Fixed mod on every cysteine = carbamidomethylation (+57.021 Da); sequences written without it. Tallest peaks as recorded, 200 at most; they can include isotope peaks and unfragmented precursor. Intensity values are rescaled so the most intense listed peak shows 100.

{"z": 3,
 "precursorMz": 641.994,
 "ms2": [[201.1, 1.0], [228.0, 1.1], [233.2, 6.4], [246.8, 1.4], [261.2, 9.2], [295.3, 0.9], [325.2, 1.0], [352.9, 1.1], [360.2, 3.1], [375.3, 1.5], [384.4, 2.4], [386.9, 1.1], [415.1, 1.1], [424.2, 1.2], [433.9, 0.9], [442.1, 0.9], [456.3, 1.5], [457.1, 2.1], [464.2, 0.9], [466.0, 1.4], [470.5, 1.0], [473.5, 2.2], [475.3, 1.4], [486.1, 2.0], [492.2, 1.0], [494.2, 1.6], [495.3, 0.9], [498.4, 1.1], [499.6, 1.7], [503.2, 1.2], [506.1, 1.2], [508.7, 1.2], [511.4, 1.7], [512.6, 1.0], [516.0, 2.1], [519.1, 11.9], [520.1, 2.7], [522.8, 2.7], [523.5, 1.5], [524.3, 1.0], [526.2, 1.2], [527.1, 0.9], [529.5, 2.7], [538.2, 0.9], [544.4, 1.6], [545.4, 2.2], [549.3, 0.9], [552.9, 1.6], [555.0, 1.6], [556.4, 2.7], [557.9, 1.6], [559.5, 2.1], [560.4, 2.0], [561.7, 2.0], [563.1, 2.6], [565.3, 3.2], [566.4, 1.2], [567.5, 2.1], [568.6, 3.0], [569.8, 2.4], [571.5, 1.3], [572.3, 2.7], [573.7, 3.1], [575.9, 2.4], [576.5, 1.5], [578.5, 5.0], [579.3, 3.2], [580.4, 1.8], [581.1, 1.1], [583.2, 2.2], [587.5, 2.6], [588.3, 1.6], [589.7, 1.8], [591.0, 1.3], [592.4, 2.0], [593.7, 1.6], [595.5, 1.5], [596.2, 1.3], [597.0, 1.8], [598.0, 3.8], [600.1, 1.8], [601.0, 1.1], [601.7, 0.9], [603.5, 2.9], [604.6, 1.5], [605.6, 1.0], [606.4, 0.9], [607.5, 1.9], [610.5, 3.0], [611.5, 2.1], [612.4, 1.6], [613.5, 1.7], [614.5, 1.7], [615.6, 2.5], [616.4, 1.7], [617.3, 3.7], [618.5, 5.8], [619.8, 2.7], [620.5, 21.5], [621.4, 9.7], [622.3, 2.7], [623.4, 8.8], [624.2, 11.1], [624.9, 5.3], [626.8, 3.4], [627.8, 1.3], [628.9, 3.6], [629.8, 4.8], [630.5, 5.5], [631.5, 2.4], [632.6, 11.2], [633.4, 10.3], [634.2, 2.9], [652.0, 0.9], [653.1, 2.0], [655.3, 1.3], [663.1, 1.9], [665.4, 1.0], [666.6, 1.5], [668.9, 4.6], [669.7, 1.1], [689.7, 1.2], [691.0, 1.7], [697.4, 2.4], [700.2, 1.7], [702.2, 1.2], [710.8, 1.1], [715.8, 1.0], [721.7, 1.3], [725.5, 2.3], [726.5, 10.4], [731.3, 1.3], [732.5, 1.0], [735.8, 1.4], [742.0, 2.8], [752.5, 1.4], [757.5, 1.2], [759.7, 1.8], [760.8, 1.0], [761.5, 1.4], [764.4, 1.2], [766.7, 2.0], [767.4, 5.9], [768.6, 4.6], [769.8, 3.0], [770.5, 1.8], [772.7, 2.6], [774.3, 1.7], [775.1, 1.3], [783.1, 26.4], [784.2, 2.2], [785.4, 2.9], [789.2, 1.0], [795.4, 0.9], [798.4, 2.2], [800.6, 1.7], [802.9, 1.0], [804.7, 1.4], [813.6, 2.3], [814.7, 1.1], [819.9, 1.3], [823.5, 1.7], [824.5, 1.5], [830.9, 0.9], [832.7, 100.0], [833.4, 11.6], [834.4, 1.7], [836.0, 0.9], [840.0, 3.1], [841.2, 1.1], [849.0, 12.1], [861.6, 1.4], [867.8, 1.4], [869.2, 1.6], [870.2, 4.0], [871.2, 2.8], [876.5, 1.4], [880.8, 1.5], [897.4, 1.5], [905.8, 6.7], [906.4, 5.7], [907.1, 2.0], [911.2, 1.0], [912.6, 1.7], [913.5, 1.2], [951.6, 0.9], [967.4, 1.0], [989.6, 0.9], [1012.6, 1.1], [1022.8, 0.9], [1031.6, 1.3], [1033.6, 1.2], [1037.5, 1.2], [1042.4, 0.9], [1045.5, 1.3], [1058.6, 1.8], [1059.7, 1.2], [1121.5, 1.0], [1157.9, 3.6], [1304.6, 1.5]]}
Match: LFVLDFHDAVM[Oxidation]PYVNK
ID confidence: 0.99
Runners-up: none
Backbone bonds with an ion: 4 of 15; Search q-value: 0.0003; Protein's organism: Ceratopteris richardii; Measured neutral mass: 1922.960 Da
Fragment assignments:
233.2: a2
261.2: y2 or b2
473.5: b4
620.5: y5
621.4: y5+i
668.9: y11^2
726.5: y12^2
767.4: y6
783.1: y13^2 or b13^2
832.7: y14^2 or b14^2

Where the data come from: Organism of origin: Ceratopteris richardii. Sample conditions: run type: fraction series; material: frond extract; extract: native extract, size exclusion chromatography. The digesting enzyme was trypsin. The data come from Orbitrap Fusion. MS2 resolution: low (0.5 m/z tolerance).